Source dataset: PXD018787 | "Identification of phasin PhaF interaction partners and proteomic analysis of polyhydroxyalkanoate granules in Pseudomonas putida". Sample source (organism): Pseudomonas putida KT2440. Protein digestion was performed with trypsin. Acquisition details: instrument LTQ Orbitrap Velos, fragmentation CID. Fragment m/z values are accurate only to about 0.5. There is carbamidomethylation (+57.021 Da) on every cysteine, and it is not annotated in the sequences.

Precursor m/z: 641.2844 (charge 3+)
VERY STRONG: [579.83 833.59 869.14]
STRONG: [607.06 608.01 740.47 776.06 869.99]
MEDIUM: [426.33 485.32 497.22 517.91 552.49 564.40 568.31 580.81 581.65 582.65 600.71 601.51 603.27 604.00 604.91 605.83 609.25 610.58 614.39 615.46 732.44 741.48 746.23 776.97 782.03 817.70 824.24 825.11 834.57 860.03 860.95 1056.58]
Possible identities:
1. NAADASQHASGASEQAHGGR: 0.99
Mods: none; Elemental formula: C74H116N30O31; Mass error: -5.7 ppm; Intensity explained: 54%; Organism: Pseudomonas putida; Measured neutral mass: 1920.831 Da; Residues the ladder does not order: N1-A2, S6-A9, G11-Q15, G18-R20
What each peak is: 426.33 -> y4+, 497.22 -> y5+, 485.32 -> y10++, 1056.58 -> y11+, 740.47 -> y15++, 776.06 -> y16++, 517.91 -> y16+++, 833.59 -> y17++, 869.14 -> y18++, 579.83 -> y18+++, 817.70 -> b17++, 860.03 -> y18-H2O++, 564.40 -> y12++ or b18+++